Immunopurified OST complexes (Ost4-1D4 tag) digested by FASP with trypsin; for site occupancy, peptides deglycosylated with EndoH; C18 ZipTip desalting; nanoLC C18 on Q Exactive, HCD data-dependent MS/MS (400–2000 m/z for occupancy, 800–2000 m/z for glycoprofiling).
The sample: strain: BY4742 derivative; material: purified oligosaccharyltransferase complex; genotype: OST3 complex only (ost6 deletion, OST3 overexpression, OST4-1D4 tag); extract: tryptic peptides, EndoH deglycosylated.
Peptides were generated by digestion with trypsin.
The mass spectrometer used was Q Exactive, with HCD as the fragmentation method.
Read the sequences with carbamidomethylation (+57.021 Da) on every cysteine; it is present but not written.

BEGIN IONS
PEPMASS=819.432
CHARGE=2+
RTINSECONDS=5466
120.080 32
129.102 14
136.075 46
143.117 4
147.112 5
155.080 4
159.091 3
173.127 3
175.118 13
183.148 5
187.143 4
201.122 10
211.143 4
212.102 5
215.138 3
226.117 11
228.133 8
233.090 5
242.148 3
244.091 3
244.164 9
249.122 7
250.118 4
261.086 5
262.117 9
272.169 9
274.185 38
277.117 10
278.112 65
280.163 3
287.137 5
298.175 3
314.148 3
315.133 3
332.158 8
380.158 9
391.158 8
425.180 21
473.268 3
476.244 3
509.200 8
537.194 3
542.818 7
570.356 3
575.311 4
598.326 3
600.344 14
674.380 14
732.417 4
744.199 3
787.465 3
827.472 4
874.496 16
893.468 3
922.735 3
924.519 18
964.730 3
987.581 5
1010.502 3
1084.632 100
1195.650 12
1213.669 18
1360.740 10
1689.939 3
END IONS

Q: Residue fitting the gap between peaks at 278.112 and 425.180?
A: They sit 147.068 apart, and that matches phenylalanine (F) (residue mass 147.068).

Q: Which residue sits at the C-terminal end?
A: Arginine (R)

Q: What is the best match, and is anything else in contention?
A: YNFEPLSIVVSDVR
Match probability: 99%

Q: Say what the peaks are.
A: 175.118 -> y1, 274.185 -> y2, 476.244 -> y4, 575.311 -> y5, 674.380 -> y6, 787.465 -> y7, 874.496 -> y8, 987.581 -> y9, 1084.632 -> y10, 542.818 -> y10^2+, 1213.669 -> y11, 1360.740 -> y12, 278.112 -> b2, 425.180 -> b3, 261.086 -> b2-NH3, 537.194 -> b4-NH3, 250.118 -> a2, 173.127 -> int(LS-CO), 183.148 -> int(PL-CO), 201.122 -> int(LS), 211.143 -> int(PL), 249.122 -> int(FE-CO), 262.117 -> int(NF), 277.117 -> int(FE), 280.163 -> int(PLS-H2O), 298.175 -> int(PLS), 391.158 -> int(NFE), 120.080 -> imm F, 136.075 -> imm Y

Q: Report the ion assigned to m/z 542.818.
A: m/z 542.818 is y10^2+: the last 10 residues (PLSIVVSDVR), charge 2+.

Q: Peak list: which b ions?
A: b2 and b3.

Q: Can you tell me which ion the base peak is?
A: The annotation at m/z 1084.632 is y10, which stands for the last 10 residues (PLSIVVSDVR), charge 1+.